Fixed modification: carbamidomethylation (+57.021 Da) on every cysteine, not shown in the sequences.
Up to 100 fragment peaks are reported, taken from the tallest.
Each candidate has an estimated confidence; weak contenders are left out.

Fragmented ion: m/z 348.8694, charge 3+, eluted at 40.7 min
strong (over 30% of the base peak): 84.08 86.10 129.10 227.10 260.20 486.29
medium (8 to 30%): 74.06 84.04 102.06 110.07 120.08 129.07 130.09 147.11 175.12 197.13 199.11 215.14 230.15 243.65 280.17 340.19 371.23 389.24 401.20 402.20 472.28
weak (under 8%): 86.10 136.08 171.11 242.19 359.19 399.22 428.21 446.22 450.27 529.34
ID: TKELSPELK
How sure: high
Runners-up: none close
Intensity explained: 77%
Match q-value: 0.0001
Observed mass: 1043.586 Da
Identified fragments: 74.06: y1++; 84.04: imm. E-H2O; 84.08: imm. K-NH3; 86.10: imm. L/I; 102.06: imm. E; 129.10: y1-H2O; 130.09: y1-NH3; 147.11: y1; 199.11: PE-CO internal; 227.10: PE internal; 230.15: b2; 242.19: y2-H2O; 243.65: y4++; 260.20: y2; 340.19: PEL internal; 359.19: b3; 371.23: y3-H2O; 389.24: y3; 399.22: y7-H2O++; 472.28: b4; 486.29: y4

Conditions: The protease used was trypsin. Source instrument: Q Exactive Plus.